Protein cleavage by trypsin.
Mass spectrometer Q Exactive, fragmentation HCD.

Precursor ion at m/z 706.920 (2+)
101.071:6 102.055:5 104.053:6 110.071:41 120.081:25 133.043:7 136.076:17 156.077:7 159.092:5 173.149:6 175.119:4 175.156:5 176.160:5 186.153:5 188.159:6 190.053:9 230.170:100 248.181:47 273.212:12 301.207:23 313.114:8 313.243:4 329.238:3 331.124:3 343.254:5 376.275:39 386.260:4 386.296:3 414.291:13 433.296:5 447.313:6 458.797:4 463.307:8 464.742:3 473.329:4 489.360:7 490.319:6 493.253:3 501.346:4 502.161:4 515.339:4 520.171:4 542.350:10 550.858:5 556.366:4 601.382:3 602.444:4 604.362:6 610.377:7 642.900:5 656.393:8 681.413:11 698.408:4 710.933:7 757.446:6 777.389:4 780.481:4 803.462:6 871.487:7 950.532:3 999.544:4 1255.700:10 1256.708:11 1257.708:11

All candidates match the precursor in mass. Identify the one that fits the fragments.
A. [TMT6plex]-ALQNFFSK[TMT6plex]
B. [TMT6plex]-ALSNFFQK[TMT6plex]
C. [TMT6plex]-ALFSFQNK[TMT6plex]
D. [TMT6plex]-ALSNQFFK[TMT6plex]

A, that is, [TMT6plex]-ALQNFFSK[TMT6plex].

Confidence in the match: near certain
Peak annotations: 230.170 [intact tag] | 376.275 [y1] | 120.081 [Imm-F] | 301.207 [b1] | 414.291 [b2] | 273.212 [a1] | 542.350 [b3] | 656.393 [b4] | 463.307 [y2] | 610.377 [y3] | 871.487 [y5] | 101.071 [Imm-Q] | 803.462 [b5] | 757.446 [y4] | 698.408 [precursor-NH3^2+] | 999.544 [y6] | 386.296 [a2] | 950.532 [b6]